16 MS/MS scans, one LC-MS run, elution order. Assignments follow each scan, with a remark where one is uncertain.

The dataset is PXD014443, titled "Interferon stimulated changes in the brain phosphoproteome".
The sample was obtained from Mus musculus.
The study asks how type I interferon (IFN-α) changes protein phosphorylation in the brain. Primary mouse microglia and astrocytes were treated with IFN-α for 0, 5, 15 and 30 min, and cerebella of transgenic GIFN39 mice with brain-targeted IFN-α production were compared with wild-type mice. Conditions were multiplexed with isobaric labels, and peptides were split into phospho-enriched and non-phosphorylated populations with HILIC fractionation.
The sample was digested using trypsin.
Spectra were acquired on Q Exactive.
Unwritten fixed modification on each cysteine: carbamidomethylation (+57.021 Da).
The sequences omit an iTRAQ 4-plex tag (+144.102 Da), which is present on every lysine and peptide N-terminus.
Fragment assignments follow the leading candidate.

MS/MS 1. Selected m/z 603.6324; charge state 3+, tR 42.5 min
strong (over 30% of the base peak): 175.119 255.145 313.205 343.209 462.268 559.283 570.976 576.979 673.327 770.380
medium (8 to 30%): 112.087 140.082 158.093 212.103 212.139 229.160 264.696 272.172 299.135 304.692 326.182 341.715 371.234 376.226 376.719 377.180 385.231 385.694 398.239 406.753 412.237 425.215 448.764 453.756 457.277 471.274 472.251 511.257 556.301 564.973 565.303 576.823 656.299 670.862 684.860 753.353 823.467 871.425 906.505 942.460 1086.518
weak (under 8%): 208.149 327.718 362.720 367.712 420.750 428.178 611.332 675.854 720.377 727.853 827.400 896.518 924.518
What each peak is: y1 +R (175.119); y2 +P (272.172); y3 +A (343.209); y4 +E (472.251); y5 +S (559.283); y6 +N (673.327); y7 +P (770.380); y7++ (385.694); y8 +T (871.425); y9 +A (942.460); y11 +GS (1086.518); b2++ +RR (229.160); y1-NH3 (158.093); y2-NH3 (255.145); y3-NH3 (326.182); y6-NH3 (656.299); y7-NH3 (753.353); y7-NH3++ (377.180); b4-H3PO4++ (313.205); b5-H3PO4++ (341.715); b6-H3PO4++ (385.231); b6-H2O++ (425.215); b7-H3PO4++ (420.750); b8-H3PO4++ (471.274); b8-H2O++ (511.257); b10-H3PO4++ (576.823); b12-H3PO4++ (684.860); b13-H3PO4++ (720.377); precursor-H3PO4+++ (570.976); internal PN (212.103); internal PNS (299.135); internal PNSE (428.178); immonium R-NH3 (112.087)
Assignment: RRVS(ph)GSATPNSEAPR
Reliability: 0.99
Mass error: -3.2 ppm | Explained intensity: 66% | Observed mass: 1807.875 Da | Order taken from the database: R1-R2, V3-S4, G5-S6

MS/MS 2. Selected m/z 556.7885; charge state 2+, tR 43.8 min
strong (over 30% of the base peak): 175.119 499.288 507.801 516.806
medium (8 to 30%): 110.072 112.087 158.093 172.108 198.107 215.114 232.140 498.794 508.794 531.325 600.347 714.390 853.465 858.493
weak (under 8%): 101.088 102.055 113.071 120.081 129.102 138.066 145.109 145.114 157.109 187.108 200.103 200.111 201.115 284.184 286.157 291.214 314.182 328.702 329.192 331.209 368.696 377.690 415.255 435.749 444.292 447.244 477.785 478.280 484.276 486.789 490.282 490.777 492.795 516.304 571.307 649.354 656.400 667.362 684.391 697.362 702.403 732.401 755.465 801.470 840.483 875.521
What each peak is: y1 +R (175.119); y2 +G (232.140); y3 +V (331.209); y4 +L (444.292); y5 +S (531.325); b2 +RN (415.255); y1-H2O (157.109); y1-NH3 (158.093); y2-NH3 (215.114); y3-NH3 (314.182); y6-H3PO4 (600.347); y7-H3PO4 (714.390); b3-H3PO4 (484.276); b4-H3PO4 (571.307); b4-H3PO4++ (286.157); b5-H3PO4 (684.391); b7-H3PO4 (840.483); precursor-H3PO4++ (507.801); immonium R-NH3 (112.087); tag ion (145.109)
Assignment: RNS(ph)SLVGR
Reliability: 0.95
Mass error: +0.3 ppm | Explained intensity: 47% | Observed mass: 1111.562 Da | Order taken from the database: R1-N2

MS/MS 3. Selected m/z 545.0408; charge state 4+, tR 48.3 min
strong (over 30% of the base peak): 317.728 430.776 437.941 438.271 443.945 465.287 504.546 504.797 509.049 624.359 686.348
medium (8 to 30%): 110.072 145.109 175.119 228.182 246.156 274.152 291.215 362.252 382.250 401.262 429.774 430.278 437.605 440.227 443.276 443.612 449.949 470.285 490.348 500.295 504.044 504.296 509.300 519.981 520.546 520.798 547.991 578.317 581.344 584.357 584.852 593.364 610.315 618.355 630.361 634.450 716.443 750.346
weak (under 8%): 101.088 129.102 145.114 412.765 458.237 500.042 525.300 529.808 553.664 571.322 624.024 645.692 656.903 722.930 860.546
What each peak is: y1 +K (291.215); y2 +A (362.252); y3 +K (634.450); y3++ (317.728); y4++ +E (382.250); y5 +P (860.546); y5++ (430.776); b1 +E (274.152); b5 (750.346); y6-H3PO4++ (465.287); y9-H3PO4++ (722.930); b3-CH4SO (458.237); b4-CH4SO (571.322); b5-CH4SO (686.348); b8-H3PO4++ (610.315); a1 (246.156); precursor-H3PO4++++ (520.546); tag ion (145.109); precursor-H3PO4++++ M+1 (520.798)
Assignment: EM(ox)TLDQKS(ph)PEKAK
Reliability: 0.99
Mass error: +2.0 ppm | Explained intensity: 37% | Observed mass: 2176.134 Da | Order taken from the database: M2-D5, Q6-S8

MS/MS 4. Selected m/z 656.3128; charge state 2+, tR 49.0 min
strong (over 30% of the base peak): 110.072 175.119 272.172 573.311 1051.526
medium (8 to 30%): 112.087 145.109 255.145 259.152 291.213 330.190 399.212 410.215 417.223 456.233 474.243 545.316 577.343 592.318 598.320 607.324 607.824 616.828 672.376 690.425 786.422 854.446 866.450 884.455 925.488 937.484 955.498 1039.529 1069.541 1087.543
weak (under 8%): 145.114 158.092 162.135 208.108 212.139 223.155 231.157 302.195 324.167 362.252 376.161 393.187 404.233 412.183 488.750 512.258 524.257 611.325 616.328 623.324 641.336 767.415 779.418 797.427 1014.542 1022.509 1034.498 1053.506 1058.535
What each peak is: y1 +R (175.119); y2 +P (272.172); b1 +N (259.152); b2 +A (330.190); b3 +S (417.223); b4 +G (474.243); b5 +V (573.311); b6 +V (672.376); b7 +N (786.422); y1-NH3 (158.092); y2-NH3 (255.145); y6-H3PO4 (641.336); y8-H3PO4 (797.427); y9-H3PO4 (884.455); y10-H3PO4 (955.498); b3-H2O (399.212); b4-H2O (456.233); b10-H3PO4 (1039.529); a1 (231.157); a2 (302.195); a5 (545.316); precursor-H3PO4++ (607.324); immonium R-NH3 (112.087); tag ion (145.109); precursor-H3PO4++ M+1 (607.824)
Assignment: NASGVVNSS(ph)PR
Reliability: 0.95
Lower-ranked matches: NASGVVNS(ph)SPR, probability 0.05
The doubt is over which residue is modified.
Mass error: +0.7 ppm | Explained intensity: 59% | Observed mass: 1310.611 Da | Order taken from the database: S8-S9

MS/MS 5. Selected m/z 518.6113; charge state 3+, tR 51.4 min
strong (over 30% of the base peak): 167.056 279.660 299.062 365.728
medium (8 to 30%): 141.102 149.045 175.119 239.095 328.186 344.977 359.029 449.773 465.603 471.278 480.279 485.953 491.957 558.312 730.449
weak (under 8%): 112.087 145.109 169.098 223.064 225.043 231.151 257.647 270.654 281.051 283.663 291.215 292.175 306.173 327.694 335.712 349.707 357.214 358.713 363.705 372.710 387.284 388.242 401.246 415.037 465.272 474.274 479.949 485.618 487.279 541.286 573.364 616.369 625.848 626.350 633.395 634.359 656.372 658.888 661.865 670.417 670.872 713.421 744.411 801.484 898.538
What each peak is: y1 +R (175.119); y3 +WK (633.395); y4 +P (730.449); y4++ (365.728); y5 +A (801.484); y5++ (401.246); y6 +P (898.538); y6++ (449.773); b2 +SR (388.242); y3-NH3 (616.369); y4-NH3 (713.421); y4-NH3++ (357.214); b3-H2O (471.278); b4-H3PO4 (558.312); b4-H3PO4++ (279.660); b5-H3PO4++ (328.186); b6-H3PO4++ (363.705); precursor-H3PO4+++ (485.953); immonium R-NH3 (112.087); tag ion (145.109)
Assignment: SRTS(ph)PAPWKR
Reliability: 0.75
Lower-ranked matches: SRT(ph)SPAPWKR, probability 0.20
The doubt is over which residue is modified.
Observed mass: 1552.812 Da

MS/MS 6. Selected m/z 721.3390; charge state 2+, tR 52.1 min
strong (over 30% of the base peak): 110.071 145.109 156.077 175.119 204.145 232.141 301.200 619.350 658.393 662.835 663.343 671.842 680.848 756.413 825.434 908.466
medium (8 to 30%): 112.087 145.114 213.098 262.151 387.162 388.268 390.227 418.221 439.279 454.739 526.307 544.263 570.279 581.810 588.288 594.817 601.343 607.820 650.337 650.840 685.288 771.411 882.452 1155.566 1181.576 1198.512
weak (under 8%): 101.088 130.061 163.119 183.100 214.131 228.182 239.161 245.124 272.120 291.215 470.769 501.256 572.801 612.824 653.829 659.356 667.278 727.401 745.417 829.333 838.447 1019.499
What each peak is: y1 +H (156.077); y2 +G (213.098); y4 +SS (387.162); y5 +K (659.356); y6 +P (756.413); b1 +S (232.141); b2 +W (418.221); y7-H3PO4 (825.434); b3-H2O (501.256); b4-H3PO4 (588.288); b9-H3PO4++ (594.817); a1 (204.145); a2 (390.227); internal PKSSG (601.343); immonium H (110.071); tag ion (145.109)
Assignment: SWTS(ph)PKSSGH
Reliability: 0.95
Lower-ranked matches: SWT(ph)SPKSSGH, probability 0.05
The doubt is over which residue is modified.
Mass error: -0.5 ppm | Explained intensity: 43% | Observed mass: 1440.663 Da | Order taken from the database: T3-S4

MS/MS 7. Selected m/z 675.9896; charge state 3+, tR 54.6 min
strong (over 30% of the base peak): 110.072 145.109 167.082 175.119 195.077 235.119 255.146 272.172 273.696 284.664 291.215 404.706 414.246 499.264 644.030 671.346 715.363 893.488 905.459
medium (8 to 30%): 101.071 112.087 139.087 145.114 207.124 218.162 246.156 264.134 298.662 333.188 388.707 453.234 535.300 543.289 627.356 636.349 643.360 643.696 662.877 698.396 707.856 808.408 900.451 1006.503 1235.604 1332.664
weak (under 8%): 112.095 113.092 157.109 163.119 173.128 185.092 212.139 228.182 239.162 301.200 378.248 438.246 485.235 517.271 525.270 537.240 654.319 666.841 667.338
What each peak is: y1 +R (175.119); y2 +P (272.172); y4 +AA (414.246); y5 +E (543.289); y6 +Q (671.346); y7 +H (808.408); y7++ (404.706); y8 +P (905.459); y8++ (453.234); y9 +T (1006.503); y11 +TQ (1235.604); y12 +P (1332.664); y12++ (666.841); y13++ +P (715.363); b1 +T (246.156); b2 +S (333.188); y1-H2O (157.109); y2-NH3 (255.146); y6-NH3 (654.319); b4-H3PO4 (499.264); a1 (218.162); internal SP-H2O (167.082); internal SP (185.092); internal PH-CO (207.124); internal PH (235.119); internal PPTQT (525.270); immonium Q (101.071); immonium H (110.072); immonium R-NH3 (112.087); tag ion (145.109); y12++ M+1 (667.338)
Assignment: TSPS(ph)PPTQTPHQEAAPR
Reliability: 0.98
Mass error: +1.5 ppm | Explained intensity: 62% | Observed mass: 2024.947 Da | Order taken from the database: P3-S4, T7-Q8

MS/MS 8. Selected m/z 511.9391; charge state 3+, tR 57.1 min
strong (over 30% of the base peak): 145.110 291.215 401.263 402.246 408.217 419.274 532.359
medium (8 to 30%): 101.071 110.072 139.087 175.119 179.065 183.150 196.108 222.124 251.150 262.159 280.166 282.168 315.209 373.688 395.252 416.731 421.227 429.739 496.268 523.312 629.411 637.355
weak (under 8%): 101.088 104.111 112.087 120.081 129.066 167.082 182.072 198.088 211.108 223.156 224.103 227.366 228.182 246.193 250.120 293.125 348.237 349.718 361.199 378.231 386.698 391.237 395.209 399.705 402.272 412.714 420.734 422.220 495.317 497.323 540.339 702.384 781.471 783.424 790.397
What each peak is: y1 +K (291.215); y2 +Q (419.274); y3 +L (532.359); y4 +P (629.411); y4++ (315.209); b1 +H (282.168); b2 +L (395.252); b3 +Q (523.312); b3++ (262.159); b4 +N (637.355); y2-H2O (401.263); y2-NH3 (402.246); y5-H3PO4++ (349.718); a3 (495.317); immonium Q (101.071); immonium H (110.072); tag ion (145.110)
Assignment: HLQNTS(ph)PLQK
Reliability: 0.85
Lower-ranked matches: HLQNT(ph)SPLQK, probability 0.10
The doubt is over which residue is modified.
Mass error: -0.1 ppm | Explained intensity: 57% | Observed mass: 1532.795 Da | Order taken from the database: T5-S6

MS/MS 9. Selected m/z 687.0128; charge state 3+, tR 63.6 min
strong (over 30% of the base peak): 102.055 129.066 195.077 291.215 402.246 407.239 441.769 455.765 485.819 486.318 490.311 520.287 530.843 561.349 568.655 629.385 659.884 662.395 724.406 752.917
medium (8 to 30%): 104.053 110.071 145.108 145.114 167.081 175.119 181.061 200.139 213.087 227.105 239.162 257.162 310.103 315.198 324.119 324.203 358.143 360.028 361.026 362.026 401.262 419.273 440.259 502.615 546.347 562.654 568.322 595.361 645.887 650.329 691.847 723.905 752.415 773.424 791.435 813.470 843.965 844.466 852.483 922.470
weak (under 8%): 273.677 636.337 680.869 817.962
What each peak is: y1 +K (291.215); y2 +Q (419.273); y3 +A (490.311); y4 +A (561.349); y5 +T (662.395); y6 +E (791.435); y7 +M (922.470); b2 +KE (546.347); b2++ (273.677); b3++ +T (324.203); y2-H2O (401.262); y2-NH3 (402.246); y6-H2O (773.424); b3-H2O (629.385); b3-H2O++ (315.198); b5-H3PO4 (813.470); b5-H3PO4++ (407.239); b6-H3PO4++ (455.765); b7-H3PO4++ (520.287); b9-H3PO4++ (650.329); internal PEM (358.143); immonium E (102.055); immonium M (104.053); tag ion (145.108)
Assignment: KETPS(ph)PEMETAAQK
Reliability: 0.50
Lower-ranked matches: KET(ph)PSPEMETAAQK, probability 0.45
The doubt is over which residue is modified.
Observed mass: 2058.017 Da

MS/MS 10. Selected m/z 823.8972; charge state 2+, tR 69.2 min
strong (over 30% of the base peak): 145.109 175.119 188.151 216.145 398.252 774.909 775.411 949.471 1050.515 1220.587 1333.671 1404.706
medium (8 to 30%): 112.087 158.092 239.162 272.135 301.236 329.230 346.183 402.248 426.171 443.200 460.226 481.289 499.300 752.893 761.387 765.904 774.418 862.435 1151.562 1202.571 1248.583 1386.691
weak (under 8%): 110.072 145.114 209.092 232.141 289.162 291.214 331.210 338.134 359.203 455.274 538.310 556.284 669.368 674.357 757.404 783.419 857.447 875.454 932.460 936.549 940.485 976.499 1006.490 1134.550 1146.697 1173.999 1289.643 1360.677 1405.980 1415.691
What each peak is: y1 +R (175.119); y2 +N (289.162); y3 +G (346.183); y4 +N (460.226); y6 +TI (674.357); y7 +S (761.387); y8 +T (862.435); y9 +S (949.471); y10 +T (1050.515); y11 +T (1151.562); b1 +A (216.145); b2 +L (329.230); y1-NH3 (158.092); y2-NH3 (272.135); y4-NH3 (443.200); y5-NH3 (556.284); y12-H3PO4 (1220.587); y13-H3PO4 (1333.671); b3-H3PO4 (398.252); b4-H3PO4 (499.300); b8-H3PO4 (875.454); b9-H3PO4 (976.499); a1 (188.151); a2 (301.236); precursor-H3PO4++ (774.909); immonium R-NH3 (112.087); tag ion (145.109); precursor-H3PO4++ M+1 (775.411)
Assignment: ALS(ph)TTSTSTINGNR
Reliability: 0.99
Mass error: +0.3 ppm | Explained intensity: 68% | Observed mass: 1645.780 Da | Order taken from the database: T9-I10

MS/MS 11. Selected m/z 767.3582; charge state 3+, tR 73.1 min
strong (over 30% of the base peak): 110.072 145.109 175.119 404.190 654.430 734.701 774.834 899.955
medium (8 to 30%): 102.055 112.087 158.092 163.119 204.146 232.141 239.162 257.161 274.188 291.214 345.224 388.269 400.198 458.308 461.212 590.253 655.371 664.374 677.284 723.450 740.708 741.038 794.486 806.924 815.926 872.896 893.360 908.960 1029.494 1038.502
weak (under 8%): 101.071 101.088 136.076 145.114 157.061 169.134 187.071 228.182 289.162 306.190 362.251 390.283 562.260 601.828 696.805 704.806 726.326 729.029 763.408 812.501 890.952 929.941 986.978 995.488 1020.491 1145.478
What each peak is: y1 +R (175.119); y2 +V (274.188); y3 +A (345.224); y4 +L (458.308); y6 +PV (654.430); b1 +S (232.141); b2 +G (289.162); b3 +D (404.190); b4 +G (461.212); b5 +E (590.253); b6 +S (677.284); b8 +SE (893.360); b14++ (704.806); y1-NH3 (158.092); y2-NH3 (257.161); y7-H3PO4 (723.450); y8-H3PO4 (794.486); y14-H3PO4++ (655.371); y16-H3PO4++ (763.408); y17-H3PO4++ (806.924); y19-H3PO4++ (899.955); b16-H3PO4++ (774.834); b18-H3PO4++ (872.896); a1 (204.146); a5 (562.260); precursor-H3PO4+++ (734.701); internal GE (187.071); immonium E (102.055); immonium R-NH3 (112.087); tag ion (145.109)
Assignment: SGDGESSEGGSSARAS(ph)PVLAVR
Reliability: 0.98
Mass error: -1.5 ppm | Explained intensity: 66% | Observed mass: 2299.053 Da | Order taken from the database: S7-E8, G9-R14, A15-S16, P17-V18

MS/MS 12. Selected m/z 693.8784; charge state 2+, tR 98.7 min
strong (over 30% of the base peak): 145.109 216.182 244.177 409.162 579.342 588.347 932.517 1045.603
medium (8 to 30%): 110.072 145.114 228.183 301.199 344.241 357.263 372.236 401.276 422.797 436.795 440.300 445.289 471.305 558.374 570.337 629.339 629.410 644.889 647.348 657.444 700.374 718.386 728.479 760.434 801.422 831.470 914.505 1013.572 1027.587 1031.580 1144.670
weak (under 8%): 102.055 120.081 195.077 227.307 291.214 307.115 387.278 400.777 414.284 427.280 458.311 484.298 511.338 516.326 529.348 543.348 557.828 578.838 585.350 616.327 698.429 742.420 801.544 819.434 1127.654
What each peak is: b1 +V (244.177); b2 +L (357.263); b3 +T (458.311); b4 +A (529.348); b5 +K (801.544); b5++ (401.276); b6++ +A (436.795); y6-H3PO4 (760.434); y7-H3PO4 (831.470); y8-H3PO4 (932.517); y9-H3PO4 (1045.603); b3-H2O (440.300); b4-H2O (511.338); b7-H3PO4++ (471.305); b9-H3PO4++ (579.342); a1 (216.182); precursor-H3PO4++ (644.889); internal AK (344.241); internal TAK-H2O (427.280); internal TAK (445.289); internal TAKA (516.326); internal LTAK (558.374); tag ion (145.109)
Assignment: VLTAKAS(ph)TDL
Reliability: 0.95
Lower-ranked matches: VLTAKAST(ph)DL, probability 0.05
The doubt is over which residue is modified.
Mass error: +0.8 ppm | Explained intensity: 57% | Observed mass: 1385.742 Da | Order taken from the database: S7-L10

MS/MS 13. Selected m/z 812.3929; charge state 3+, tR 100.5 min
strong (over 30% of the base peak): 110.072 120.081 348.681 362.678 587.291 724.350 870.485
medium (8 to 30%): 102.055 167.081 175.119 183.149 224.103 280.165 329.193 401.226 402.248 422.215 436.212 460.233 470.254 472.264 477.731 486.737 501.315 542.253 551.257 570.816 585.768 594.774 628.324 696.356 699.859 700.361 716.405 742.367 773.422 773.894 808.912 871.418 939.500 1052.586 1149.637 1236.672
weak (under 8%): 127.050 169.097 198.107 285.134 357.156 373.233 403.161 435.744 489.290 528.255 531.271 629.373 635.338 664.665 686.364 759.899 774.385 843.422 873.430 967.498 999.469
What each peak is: y1 +R (175.119); y3 +QV (402.248); y4 +V (501.315); y5 +Q (629.373); y6 +S (716.405); y7 +G (773.422); y8 +P (870.485); y8++ (435.744); b3 +GAQ (401.226); b4 +A (472.264); b5 +D (587.291); b6 +H (724.350); b6++ (362.678); b7 +F (871.418); b7++ (436.212); b8++ +T (486.737); b9++ +E (551.257); b10++ +S (594.774); y9-H3PO4 (939.500); y9-H3PO4++ (470.254); y10-H3PO4 (1052.586); y11-H3PO4 (1149.637); y12-H3PO4 (1236.672); b8-H2O++ (477.731); b9-H2O++ (542.253); b10-H2O++ (585.768); a3 (373.233); a6 (696.356); a7 (843.422); internal HF (285.134); immonium E (102.055); immonium H (110.072); immonium F (120.081)
Assignment: GAQADHFTESPLS(ph)PGSQVQVR
Reliability: 0.90
Mass error: +6.9 ppm | Explained intensity: 68% | Observed mass: 2434.157 Da | Order taken from the database: G1-Q3, P11-S13, Q19-V20

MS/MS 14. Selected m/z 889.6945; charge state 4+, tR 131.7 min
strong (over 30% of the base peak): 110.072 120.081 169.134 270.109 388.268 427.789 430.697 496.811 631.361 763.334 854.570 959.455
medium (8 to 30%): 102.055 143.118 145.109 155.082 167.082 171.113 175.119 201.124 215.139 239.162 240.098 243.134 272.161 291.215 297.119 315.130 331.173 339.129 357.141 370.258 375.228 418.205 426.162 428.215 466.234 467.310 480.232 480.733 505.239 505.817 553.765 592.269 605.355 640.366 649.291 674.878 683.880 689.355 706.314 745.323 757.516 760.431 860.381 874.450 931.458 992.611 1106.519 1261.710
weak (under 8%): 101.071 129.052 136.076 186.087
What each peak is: y1 +K (291.215); y2 +P (388.268); y4 +PK (757.516); y5 +P (854.570); y5++ (427.789); y10++ (689.355); b2 +AD (331.173); b3 +S (418.205); b4 +S (505.239); b5 +S (592.269); b6 +G (649.291); b7 +G (706.314); b8 +G (763.334); b9 +P (860.381); b10 +V (959.455); b11 +F (1106.519); y2-H2O (370.258); y7-H3PO4++ (505.817); y10-H3PO4++ (640.366); y11-H3PO4++ (683.880); b8-H2O (745.323); a10 (931.458); internal GI-CO (143.118); internal GP (155.082); internal GI (171.113); internal QG (186.087); internal LS (201.124); internal LE-CO (215.139); internal LE (243.134); internal PGD (270.109); internal TGI (272.161); internal EQG-H2O (297.119); internal EQG (315.130); internal SPGD (357.141); internal LEQG (428.215); internal PPK (467.310); immonium Q (101.071); immonium E (102.055); immonium F (120.081); tag ion (145.109)
Assignment: ADSSSGGGPVFSSTGILEQGLSPGDSS(ph)PPKPK
Reliability: 0.70
Lower-ranked matches: ADSSSGGGPVFSSTGILEQGLSPGDS(ph)SPPKPK, probability 0.25
The doubt is over which residue is modified.
Observed mass: 3554.749 Da

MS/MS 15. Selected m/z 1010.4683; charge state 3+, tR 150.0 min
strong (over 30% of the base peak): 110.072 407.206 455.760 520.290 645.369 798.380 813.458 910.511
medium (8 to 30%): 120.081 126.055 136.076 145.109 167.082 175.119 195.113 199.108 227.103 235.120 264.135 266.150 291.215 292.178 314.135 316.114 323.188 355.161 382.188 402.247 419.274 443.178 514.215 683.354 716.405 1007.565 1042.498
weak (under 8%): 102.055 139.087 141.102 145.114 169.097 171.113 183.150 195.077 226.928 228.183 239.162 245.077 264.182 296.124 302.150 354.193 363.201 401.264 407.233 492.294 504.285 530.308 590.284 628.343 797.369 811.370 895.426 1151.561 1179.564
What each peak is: y1 +K (291.215); y2 +Q (419.274); y4 +PE (645.369); y4++ (323.188); y5 +A (716.405); y6 +P (813.458); y6++ (407.233); y7 +P (910.511); y7++ (455.760); y8 +P (1007.565); y8++ (504.285); b1 +F (292.178); b2 +D (407.206); b3 +I (520.290); b4 +Y (683.354); b5 +D (798.380); b6 +P (895.426); b7 +F (1042.498); b8 +H (1179.564); b8++ (590.284); b12++ (811.370); y2-H2O (401.264); y2-NH3 (402.247); y3-H2O (530.308); y3-NH3++ (266.150); y4-NH3 (628.343); a1 (264.182); a3 (492.294); a8 (1151.561); internal PA-CO (141.102); internal PA (169.097); internal PT-CO (171.113); internal PP (195.113); internal PT (199.108); internal PE (227.103); internal HP (235.120); internal DE (245.077); internal PTD-H2O (296.124); internal PTD (314.135); internal DEA (316.114); internal PEQ (355.161); internal PPPA (363.201); internal PFH (382.188); internal PTDE (443.178); internal PTDEA (514.215); immonium E (102.055); immonium H (110.072); immonium F (120.081); immonium Y (136.076); tag ion (145.109)
Assignment: FDIYDPFHPTDEAYS(ph)PPPAPEQK
Reliability: 0.90
Lower-ranked matches: FDIYDPFHPTDEAY(ph)SPPPAPEQK, probability 0.05
The doubt is over which residue is modified.
Mass error: +1.8 ppm | Explained intensity: 90% | Observed mass: 3028.383 Da | Order taken from the database: P9-E12, A13-S15, P20-E21

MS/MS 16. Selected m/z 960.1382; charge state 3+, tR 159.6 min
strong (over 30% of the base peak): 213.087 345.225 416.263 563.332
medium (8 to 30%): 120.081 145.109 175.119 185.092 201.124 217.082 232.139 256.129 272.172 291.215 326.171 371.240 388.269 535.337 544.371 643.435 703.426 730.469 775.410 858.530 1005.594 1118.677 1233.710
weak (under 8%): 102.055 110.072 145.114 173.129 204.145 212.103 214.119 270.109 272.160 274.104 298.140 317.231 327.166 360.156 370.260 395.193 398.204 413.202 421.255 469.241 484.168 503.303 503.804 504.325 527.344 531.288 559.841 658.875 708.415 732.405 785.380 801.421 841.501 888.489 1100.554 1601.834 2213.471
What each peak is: y1 +R (175.119); y2 +P (272.172); y3 +K (544.371); y4 +V (643.435); y5 +S (730.469); y6 +Q (858.530); y7 +F (1005.594); y7++ (503.303); y8 +L (1118.677); y8++ (559.841); y9 +D (1233.710); y11++ +TE (732.405); b1 +S (232.139); b2 +L (345.225); b3 +A (416.263); b4 +F (563.332); b6 +PD (775.410); b7 +L (888.489); y3-NH3 (527.344); y6-NH3 (841.501); y6-NH3++ (421.255); a1 (204.145); a2 (317.231); a3 (388.269); a4 (535.337); internal PD-CO (185.092); internal PD (213.087); internal EGS (274.104); internal PDL (326.171); internal FPD (360.156); internal KP (370.260); immonium E (102.055); immonium F (120.081); tag ion (145.109)
Assignment: SLAFPDLS(ph)EGSSTEDLFQSVKPR
Reliability: 0.50
Lower-ranked matches: SLAFPDLSEGSS(ph)TEDLFQSVKPR, probability 0.25; SLAFPDLSEGS(ph)STEDLFQSVKPR, probability 0.20
The doubt is over which residue is modified.
Observed mass: 2877.393 Da